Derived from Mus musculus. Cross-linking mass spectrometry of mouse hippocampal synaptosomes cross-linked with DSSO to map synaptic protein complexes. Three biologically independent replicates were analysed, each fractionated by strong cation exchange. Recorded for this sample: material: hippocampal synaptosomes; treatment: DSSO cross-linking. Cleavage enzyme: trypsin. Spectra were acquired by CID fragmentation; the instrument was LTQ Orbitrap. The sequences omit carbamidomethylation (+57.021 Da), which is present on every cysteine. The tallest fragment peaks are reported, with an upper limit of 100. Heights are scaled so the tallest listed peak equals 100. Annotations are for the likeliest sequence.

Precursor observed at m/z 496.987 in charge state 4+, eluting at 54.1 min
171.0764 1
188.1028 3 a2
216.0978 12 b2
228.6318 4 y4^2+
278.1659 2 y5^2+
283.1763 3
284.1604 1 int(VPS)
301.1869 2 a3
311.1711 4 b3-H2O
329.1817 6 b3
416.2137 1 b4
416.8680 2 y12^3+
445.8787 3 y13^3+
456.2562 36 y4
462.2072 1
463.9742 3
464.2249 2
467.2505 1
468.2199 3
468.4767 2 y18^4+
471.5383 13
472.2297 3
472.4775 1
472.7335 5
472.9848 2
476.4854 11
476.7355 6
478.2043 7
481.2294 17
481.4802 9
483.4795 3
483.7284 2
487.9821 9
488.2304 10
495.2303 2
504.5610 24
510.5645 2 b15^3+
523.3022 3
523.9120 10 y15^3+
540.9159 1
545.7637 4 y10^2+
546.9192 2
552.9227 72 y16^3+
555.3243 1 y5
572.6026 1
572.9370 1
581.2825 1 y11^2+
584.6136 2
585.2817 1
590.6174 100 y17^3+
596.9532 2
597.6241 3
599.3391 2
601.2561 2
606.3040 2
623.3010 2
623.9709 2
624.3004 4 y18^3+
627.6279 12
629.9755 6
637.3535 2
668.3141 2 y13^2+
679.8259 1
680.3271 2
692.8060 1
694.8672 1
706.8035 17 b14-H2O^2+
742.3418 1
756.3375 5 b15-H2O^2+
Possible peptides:
* NTLSSFSSAHM[Oxidation]GGHVPSPR (0.99)
Monoisotopic mass: 1983.9221 Da; Cleavages seen: 10 of 18; Protein's organism: Mus musculus; Measured neutral mass: 1983.919 Da; Residues whose order the peaks leave open: S5-F6, H10-H14, P16-R19